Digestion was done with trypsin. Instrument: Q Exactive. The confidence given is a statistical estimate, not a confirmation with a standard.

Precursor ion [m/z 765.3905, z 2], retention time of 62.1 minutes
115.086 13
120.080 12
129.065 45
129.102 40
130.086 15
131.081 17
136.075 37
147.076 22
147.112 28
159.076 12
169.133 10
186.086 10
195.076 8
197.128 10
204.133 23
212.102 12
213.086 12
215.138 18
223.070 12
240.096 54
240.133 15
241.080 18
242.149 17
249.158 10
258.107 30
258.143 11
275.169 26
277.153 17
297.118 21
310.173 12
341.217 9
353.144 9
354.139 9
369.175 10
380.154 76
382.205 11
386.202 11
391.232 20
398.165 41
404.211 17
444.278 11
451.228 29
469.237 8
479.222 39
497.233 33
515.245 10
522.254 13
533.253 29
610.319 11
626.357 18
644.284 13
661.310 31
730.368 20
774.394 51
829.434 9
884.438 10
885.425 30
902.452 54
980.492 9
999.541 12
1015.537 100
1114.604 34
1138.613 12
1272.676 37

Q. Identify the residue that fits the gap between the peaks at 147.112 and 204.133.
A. The match is glycine (G): gap 57.021, residue mass 57.021.

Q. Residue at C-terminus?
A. K, that is, lysine.

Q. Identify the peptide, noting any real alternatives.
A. EQGTVLQLQEEAGK
Estimated probability: 99%

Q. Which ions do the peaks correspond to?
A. 1015.537 (y9+) | 902.452 (y8+) | 240.096 (b2-H2O+) | 774.394 (y7+) | 129.065 (int AG) | 398.165 (b4-H2O+) | 129.102 (y1-H2O+) | 1272.676 (y12+) | 1114.604 (y10+) | 497.233 (b5-H2O+) | 661.310 (y6+) | 258.107 (b2+) | 885.425 (y8-NH3+) | 533.253 (y5+) | 147.112 (y1+) | 275.169 (y3+) | 204.133 (y2+) | 297.118 (b3-H2O+) | 241.080 (b2-NH3+) | 404.211 (y4+) | 242.149 (int LQ) | 131.081 (int GT-CO) | 130.086 (y1-NH3+) | 644.284 (y6-NH3+) | 159.076 (int GT) | 386.202 (y4-H2O+) | 610.319 (b6-H2O+) | 258.143 (y3-NH3+) | 186.086 (int QG) | 515.245 (b5+) | 884.438 (y8-H2O+) | 341.217 (int VLQ) | 980.492 (b9-NH3+)

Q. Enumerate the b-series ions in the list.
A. b2 and b5.

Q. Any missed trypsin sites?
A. None present.